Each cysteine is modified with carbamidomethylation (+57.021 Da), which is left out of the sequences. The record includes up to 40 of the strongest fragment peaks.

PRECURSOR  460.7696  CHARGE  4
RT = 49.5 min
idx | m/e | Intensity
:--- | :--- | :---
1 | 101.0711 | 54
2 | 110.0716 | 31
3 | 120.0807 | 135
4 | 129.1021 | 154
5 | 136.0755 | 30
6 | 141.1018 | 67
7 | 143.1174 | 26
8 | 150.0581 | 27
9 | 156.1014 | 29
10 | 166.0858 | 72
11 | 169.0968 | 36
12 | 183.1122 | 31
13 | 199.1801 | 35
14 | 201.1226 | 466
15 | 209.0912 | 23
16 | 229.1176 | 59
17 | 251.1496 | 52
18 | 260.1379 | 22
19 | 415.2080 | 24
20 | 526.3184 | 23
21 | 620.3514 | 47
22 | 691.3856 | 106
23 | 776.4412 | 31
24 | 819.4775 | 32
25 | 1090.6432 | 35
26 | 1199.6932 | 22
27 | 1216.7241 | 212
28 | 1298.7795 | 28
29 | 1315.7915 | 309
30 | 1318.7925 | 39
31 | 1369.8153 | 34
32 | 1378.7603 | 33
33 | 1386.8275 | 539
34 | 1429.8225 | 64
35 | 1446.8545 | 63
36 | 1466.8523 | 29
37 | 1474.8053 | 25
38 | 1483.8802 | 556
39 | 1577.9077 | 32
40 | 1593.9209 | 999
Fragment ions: 166.0858 = y1 +F, 620.3514 = y5, 691.3856 = y6 +A, 819.4775 = y7 +K, 1216.7241 = y11, 1315.7915 = y12 +V, 1386.8275 = y13 +A, 1483.8802 = y14 +P, 229.1176 = b2 +DI, 1199.6932 = y11-NH3, 1466.8523 = y14-NH3, 201.1226 = a2, 141.1018 = PA-CO internal, 169.0968 = PA internal, 101.0711 = imm(Q), 120.0807 = imm(F)
Peptide call: DIQPAVGRALKAGRLQF [99%]
Molecular formula: C82H138N26O22
Monoisotopic mass: 1839.0479 Da
Share of listed intensity explained: 59%
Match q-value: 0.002
Taxon: Mus musculus
Observed mass: 1839.049 Da
Order not shown by the fragments: D1-I2, G7-L10, G13-Q16

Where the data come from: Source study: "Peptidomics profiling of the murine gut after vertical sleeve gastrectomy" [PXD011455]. In terms of species, the sample is from Mus musculus. Experimental condition: extract: 80% acetonitrile supernatant, HLB solid phase extraction, reduced and alkylated peptides. There was no protease digestion in this experiment. Acquisition instrument: Q Exactive.